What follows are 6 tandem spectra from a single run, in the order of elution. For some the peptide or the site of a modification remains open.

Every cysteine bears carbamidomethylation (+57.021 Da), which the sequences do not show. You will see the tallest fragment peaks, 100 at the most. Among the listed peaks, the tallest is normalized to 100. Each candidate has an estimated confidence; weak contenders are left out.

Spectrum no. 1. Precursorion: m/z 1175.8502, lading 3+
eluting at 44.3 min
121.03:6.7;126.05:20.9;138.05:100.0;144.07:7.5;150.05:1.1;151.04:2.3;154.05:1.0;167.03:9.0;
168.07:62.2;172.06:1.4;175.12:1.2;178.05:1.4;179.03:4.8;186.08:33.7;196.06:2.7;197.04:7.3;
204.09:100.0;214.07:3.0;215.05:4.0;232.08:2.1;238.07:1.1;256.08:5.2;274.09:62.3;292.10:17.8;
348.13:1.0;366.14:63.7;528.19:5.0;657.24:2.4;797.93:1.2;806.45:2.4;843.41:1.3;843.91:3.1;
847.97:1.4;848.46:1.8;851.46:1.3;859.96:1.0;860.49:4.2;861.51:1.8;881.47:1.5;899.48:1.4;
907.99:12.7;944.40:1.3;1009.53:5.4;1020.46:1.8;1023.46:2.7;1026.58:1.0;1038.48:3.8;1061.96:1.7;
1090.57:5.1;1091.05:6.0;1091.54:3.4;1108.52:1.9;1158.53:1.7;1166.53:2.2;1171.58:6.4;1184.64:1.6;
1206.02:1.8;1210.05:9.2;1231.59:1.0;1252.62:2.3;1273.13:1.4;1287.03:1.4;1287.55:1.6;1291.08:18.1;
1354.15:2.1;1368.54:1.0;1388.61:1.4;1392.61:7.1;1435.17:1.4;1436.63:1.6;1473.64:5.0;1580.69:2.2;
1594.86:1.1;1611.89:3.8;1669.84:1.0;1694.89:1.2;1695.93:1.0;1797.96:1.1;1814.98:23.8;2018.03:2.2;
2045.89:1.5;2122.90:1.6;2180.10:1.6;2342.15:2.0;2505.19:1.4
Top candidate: no reliable match
Precursor neutral mass: 3524.529 Da

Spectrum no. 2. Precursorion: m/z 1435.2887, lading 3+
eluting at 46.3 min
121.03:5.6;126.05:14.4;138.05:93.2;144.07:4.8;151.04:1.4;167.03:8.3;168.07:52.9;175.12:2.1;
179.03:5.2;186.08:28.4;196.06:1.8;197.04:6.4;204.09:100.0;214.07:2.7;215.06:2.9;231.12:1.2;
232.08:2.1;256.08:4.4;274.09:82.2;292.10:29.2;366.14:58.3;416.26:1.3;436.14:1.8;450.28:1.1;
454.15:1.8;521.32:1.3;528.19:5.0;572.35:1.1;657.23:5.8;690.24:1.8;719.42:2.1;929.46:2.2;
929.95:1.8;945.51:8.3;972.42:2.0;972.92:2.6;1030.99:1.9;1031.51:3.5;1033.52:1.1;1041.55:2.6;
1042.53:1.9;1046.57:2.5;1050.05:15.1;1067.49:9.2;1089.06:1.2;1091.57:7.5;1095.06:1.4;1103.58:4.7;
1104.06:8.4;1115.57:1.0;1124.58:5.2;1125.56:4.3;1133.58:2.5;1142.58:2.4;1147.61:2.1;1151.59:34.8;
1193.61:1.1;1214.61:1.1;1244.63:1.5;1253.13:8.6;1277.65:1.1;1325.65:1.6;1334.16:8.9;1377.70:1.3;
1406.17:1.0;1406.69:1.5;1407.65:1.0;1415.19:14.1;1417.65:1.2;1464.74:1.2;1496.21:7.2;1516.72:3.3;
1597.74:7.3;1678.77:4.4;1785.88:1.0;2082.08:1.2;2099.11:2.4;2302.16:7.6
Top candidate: IKHAAN[+2204.7724]STETTPEFGVLQR
Reliability: 0.90
Runners-up: -
Precursor error: -2.1 ppm
Explained intensity: 79%
Protein match: B30.2/SPRY domain-containing protein (si:ch211-14a17.10, A0A8P4GA14)
Precursor neutral mass: 4302.844 Da
Ion assignments: 138.05 HexNAc fragment | 144.07 HexNAc fragment | 168.07 HexNAc-2H2O | 175.12 y1+ | 186.08 HexNAc-H2O | 204.09 HexNAc | 274.09 NeuAc-H2O | 292.10 NeuAc | 366.14 HexHexNAc | 416.26 y3+ | 450.28 b4+ | 521.32 b5+ | 528.19 Hex2HexNAc | 572.35 y5+ | 657.23 HexHexNAcNeuAc | 719.42 y6+ | 929.46 y17++ | 945.51 y8+ | 1046.57 y9+ | 1050.05 Y0++ | 1147.61 y10+ | 1151.59 Y1++ | 1253.13 Y2++ | 1334.16 Y3++ | 1377.70 y12+ | 1415.19 Y4++ | 1464.74 y13+ | 1496.21 Y5++ | 2099.11 Y0+ | 2302.16 Y1+

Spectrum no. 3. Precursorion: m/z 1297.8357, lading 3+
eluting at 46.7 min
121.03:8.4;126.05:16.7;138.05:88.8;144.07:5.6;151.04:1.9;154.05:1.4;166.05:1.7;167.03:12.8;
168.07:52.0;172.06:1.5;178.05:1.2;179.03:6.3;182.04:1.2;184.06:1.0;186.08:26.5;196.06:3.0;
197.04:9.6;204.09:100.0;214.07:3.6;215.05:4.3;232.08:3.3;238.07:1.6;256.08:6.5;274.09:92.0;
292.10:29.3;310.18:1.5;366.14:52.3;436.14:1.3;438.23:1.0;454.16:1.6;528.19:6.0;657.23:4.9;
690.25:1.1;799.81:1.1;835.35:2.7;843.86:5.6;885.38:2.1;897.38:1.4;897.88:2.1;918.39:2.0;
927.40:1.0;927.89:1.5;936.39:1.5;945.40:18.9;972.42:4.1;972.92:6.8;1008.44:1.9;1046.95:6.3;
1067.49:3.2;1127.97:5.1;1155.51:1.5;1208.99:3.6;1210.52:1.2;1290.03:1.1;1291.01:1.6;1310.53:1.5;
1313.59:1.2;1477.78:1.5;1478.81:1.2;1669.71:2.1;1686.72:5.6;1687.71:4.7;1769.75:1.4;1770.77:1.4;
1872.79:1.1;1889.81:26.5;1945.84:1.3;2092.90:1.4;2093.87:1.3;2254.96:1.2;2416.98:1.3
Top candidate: VCN[+2204.7724]GTFCCHLQYK
Reliability: 0.90
Runners-up: -
Precursor error: +0.4 ppm
Explained intensity: 79%
Protein match: Biotinidase (A0A8C4ELY3)
Precursor neutral mass: 3890.485 Da
Ion assignments: 138.05 HexNAc fragment | 144.07 HexNAc fragment | 168.07 HexNAc-2H2O | 186.08 HexNAc-H2O | 204.09 HexNAc | 274.09 NeuAc-H2O | 292.10 NeuAc | 310.18 y2+ | 366.14 HexHexNAc | 438.23 y3+ | 528.19 Hex2HexNAc | 657.23 HexHexNAcNeuAc | 843.86 Y0++ | 945.40 Y1++ | 1008.44 y7+ | 1046.95 Y2++ | 1127.97 Y3++ | 1155.51 y8+ | 1208.99 Y4++ | 1290.03 Y5++ | 1313.59 y10+ | 1686.72 Y0+ | 1889.81 Y1+ | 2092.90 Y2+ | 2254.96 Y3+ | 2416.98 Y4+

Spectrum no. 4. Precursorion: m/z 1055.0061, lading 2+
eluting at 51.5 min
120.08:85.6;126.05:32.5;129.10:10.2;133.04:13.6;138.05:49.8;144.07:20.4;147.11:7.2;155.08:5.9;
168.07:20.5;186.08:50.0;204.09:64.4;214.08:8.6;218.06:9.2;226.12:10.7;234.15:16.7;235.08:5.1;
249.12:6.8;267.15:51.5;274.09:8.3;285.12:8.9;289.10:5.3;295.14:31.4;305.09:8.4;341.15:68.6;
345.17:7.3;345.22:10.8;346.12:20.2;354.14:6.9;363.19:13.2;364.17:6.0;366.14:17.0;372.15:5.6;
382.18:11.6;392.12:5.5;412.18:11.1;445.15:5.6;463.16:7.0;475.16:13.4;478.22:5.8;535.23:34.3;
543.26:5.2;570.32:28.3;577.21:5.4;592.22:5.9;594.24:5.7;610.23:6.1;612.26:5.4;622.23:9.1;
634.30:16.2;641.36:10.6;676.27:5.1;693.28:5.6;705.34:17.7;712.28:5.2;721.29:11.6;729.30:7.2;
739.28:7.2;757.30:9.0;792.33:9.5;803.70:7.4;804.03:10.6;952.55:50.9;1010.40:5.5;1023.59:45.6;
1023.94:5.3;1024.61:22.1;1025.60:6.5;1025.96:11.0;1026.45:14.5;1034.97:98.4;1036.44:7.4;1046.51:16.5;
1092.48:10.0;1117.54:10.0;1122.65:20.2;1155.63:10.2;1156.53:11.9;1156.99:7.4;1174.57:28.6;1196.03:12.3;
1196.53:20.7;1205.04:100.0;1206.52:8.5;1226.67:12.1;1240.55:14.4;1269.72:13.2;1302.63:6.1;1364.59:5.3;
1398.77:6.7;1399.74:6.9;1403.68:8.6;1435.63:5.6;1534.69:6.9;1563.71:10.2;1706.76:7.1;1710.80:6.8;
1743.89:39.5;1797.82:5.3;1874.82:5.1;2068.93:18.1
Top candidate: CGQEFVAPTLAPQPTK + O-linked sugar of composition HexNAc1Hex1 (+365.132 Da) (site open)
Reliability: 0.90
Runners-up: -
Precursor neutral mass: 2107.998 Da
Ion assignments: 120.08 imm(F) | 129.10 y1-H2O+ | 133.04 a1+ | 138.05 HexNAc fragment | 144.07 HexNAc fragment | 147.11 y1+ | 168.07 HexNAc-2H2O | 186.08 HexNAc-H2O | 204.09 HexNAc | 218.06 b2+ | 346.12 b3+ | 366.14 HexHexNAc | 475.16 b4+ | 570.32 y5+ | 622.23 b5+ | 641.36 y6+ | 721.29 b6+ | 792.33 b7+ | 952.55 y9+ | 1023.59 y10+ | 1122.65 y11+ | 1174.57 b11+ | 1269.72 y12+ | 1398.77 y13+ | 1743.89 Y0+

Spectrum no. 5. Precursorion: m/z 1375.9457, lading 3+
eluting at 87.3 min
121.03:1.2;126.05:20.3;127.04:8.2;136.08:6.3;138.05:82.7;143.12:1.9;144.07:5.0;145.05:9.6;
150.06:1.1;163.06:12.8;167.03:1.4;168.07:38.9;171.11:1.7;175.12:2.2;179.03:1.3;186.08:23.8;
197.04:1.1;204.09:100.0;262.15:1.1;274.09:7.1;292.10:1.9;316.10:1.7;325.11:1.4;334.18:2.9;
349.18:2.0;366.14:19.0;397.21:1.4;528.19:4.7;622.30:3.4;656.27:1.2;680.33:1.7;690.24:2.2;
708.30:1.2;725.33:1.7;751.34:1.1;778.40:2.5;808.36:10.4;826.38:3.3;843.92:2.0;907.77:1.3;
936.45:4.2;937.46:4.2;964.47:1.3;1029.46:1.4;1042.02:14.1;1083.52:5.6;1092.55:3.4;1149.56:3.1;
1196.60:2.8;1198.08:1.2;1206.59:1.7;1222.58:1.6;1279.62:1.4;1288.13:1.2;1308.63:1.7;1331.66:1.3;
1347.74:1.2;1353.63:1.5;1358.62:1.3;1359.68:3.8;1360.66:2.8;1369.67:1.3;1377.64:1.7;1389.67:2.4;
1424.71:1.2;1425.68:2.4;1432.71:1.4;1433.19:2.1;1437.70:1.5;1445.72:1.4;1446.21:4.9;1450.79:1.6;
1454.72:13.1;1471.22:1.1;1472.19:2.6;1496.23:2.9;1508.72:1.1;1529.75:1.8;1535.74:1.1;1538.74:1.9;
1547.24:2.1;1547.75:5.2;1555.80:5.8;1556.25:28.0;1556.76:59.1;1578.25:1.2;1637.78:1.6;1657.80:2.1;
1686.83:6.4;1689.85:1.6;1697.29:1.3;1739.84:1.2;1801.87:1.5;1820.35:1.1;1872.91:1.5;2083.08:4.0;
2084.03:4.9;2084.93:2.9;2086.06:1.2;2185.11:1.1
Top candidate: AVYYNNTPIADM[+15.9949]PVYLFKGNSWSSR plus an N-glycan near 1216 Da; its composition is open
Reliability: 0.90
Runners-up: -
Precursor neutral mass: 4124.815 Da
Ion assignments: 136.08 imm(Y) | 138.05 HexNAc fragment | 143.12 a2+ | 144.07 HexNAc fragment | 168.07 HexNAc-2H2O | 171.11 b2+ | 175.12 y1+ | 186.08 HexNAc-H2O | 204.09 HexNAc | 262.15 y2+ | 334.18 b3+ | 349.18 y3+ | 366.14 HexHexNAc | 397.21 int PIAD | 622.30 y5+ | 708.30 b6-NH3+ | 725.33 b6+ | 808.36 b7-H2O+ | 826.38 b7+ | 937.46 y16++ | 1198.08 y21-H2O++ | 1222.58 b11+ | 1279.62 y22-H2O++ | 1556.76 Y1++ | 1820.35 Y4++ | 2084.03 y18+

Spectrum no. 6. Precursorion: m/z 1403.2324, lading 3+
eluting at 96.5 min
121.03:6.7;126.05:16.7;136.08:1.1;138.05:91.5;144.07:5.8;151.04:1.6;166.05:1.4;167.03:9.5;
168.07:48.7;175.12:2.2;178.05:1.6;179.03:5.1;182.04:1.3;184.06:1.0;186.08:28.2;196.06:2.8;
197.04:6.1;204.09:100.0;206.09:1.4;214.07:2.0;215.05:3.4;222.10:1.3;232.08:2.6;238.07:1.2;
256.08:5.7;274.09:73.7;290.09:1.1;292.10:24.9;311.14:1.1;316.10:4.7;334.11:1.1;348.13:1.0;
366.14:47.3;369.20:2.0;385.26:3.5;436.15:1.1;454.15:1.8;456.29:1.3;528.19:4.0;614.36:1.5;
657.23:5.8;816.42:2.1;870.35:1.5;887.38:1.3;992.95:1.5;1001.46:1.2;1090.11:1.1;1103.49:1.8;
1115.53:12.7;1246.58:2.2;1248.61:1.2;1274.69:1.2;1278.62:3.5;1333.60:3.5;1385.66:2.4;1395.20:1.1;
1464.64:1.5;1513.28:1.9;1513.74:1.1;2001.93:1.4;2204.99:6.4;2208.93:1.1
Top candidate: no reliable match
Precursor neutral mass: 4206.675 Da

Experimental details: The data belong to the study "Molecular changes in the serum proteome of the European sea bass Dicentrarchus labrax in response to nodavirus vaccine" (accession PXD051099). Species: Dicentrarchus labrax. The sample: material: blood serum. The protease here was trypsin. Spectrometer: Orbitrap Exploris 480.